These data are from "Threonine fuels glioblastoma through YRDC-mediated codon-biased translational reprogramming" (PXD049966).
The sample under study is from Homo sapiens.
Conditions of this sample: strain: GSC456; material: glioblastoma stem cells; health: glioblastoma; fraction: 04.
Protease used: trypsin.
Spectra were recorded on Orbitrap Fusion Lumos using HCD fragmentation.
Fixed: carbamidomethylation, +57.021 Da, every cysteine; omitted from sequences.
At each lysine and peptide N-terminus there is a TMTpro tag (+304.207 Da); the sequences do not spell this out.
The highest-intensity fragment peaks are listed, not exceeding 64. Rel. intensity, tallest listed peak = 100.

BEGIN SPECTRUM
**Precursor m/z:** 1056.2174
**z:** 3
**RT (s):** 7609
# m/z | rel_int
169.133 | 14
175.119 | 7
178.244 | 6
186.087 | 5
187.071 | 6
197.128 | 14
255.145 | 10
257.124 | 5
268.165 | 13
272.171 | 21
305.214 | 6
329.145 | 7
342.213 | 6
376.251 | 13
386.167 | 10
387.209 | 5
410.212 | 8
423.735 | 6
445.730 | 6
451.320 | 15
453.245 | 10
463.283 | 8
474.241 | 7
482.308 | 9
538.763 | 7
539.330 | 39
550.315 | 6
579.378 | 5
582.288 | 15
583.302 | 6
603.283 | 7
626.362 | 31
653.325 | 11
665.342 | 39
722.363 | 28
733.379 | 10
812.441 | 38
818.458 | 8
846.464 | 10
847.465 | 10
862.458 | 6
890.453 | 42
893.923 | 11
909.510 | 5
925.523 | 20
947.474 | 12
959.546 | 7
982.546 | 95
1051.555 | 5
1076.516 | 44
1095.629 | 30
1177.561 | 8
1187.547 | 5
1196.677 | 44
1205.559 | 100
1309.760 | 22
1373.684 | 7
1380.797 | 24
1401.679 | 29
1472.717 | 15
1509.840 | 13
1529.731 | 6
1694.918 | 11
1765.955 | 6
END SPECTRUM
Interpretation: ASSDGPAGEEPVAGQEALTLGLWSGPLPR - 99%
Mods: only the fixed ones
Molecular formula: C133[13C]7H221N35[15N]2O46
Cleavages seen: 25 of 28
Protein match: Ribonucleases P/MRP protein subunit POP1 (POP1, Q99575)
Position in protein: 926-954
Taxon: Homo sapiens
Neutral mass: 3165.630 Da
Residues the ladder does not order: P6-A7, P11-V12, P26-L27
Peak labels:
  175.119 y1
  272.171 y2
  482.308 y4
  539.330 y5
  626.362 y6
  812.441 y7
  925.523 y8
  982.546 y9
  1095.629 y10
  1196.677 y11
  1309.760 y12
  1380.797 y13
  1509.840 y14
  1694.918 y16
  1765.955 y17
  376.251 b1
  463.283 b2
  550.315 b3
  665.342 b4
  722.363 b5
  890.453 b7
  947.474 b8
  1076.516 b9
  1205.559 b10
  1401.679 b12
  1472.717 b13
  1529.731 b14
  255.145 y2-17
  1187.547 b10-18
  862.458 a7
  1177.561 a10
  1373.684 a12
  169.133 int PV-28
  186.087 int GQ
  187.071 int GE
  197.128 int PV
  257.124 int AGQ
  268.165 int PVA
  329.145 int QEA
  386.167 int AGQE
  453.245 int PVAGQ
  582.288 int PVAGQE
  305.214 intact tag